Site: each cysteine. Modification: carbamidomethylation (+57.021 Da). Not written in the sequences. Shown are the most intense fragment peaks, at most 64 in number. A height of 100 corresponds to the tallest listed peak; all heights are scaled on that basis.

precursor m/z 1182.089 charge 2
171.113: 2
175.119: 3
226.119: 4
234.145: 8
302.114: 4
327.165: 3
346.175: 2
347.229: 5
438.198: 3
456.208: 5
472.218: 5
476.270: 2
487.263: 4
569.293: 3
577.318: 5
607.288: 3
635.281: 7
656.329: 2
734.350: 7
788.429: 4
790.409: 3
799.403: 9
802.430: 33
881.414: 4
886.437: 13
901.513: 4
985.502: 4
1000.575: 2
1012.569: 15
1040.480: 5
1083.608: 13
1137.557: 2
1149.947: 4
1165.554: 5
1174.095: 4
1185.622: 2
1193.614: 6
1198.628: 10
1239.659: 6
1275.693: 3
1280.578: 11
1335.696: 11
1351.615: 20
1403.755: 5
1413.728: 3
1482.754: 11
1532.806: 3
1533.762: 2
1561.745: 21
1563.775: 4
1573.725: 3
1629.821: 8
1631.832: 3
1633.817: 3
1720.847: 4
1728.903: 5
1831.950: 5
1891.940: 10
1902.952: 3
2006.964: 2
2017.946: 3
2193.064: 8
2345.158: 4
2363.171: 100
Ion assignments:
mz,ion
234.145,y2 +SK
347.229,y3 +I
476.270,y4 +E
577.318,y5 +T
802.430,y7 +PQ
1012.569,y9 +PL
1083.608,y10 +A
1198.628,y11 +D
1335.696,y12 +H
1482.754,y13 +F
1629.821,y14 +F
1728.903,y15 +V
1891.940,y16 +Y
2006.964,y17 +D
2193.064,y18 +W
171.113,b2 +AV
472.218,b4 +WD
635.281,b5 +Y
734.350,b6 +V
881.414,b7 +F
1165.554,b9 +FH
1280.578,b10 +D
1351.615,b11 +A
1561.745,b13 +PL
1137.557,y19-H2O++
607.288,a5
2363.171,p
226.119,int PQ
302.114,int WD
327.165,int PQT
456.208,int PQTE
569.293,int PQTEI
656.329,int PQTEIS
Proposed peptide: AVWDYVFFHDAPLPQTEISK [0.99]
Modifications: none
Intensity explained: 74%
Bond coverage: 15 of 19
Protein: leucine--tRNA ligase (NEMVEDRAFT_v1g107058, A7S766)
Location: 506-525
Species: Nematostella vectensis
Observed mass: 2362.163 Da

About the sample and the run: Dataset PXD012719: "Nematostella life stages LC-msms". Sampled organism(s): Nematostella vectensis. Peptides were produced with trypsin as the protease. The mass spectrometer was Q Exactive. Multiply charged fragments may be listed at their singly charged m/z, since the data were charge-deconvoluted.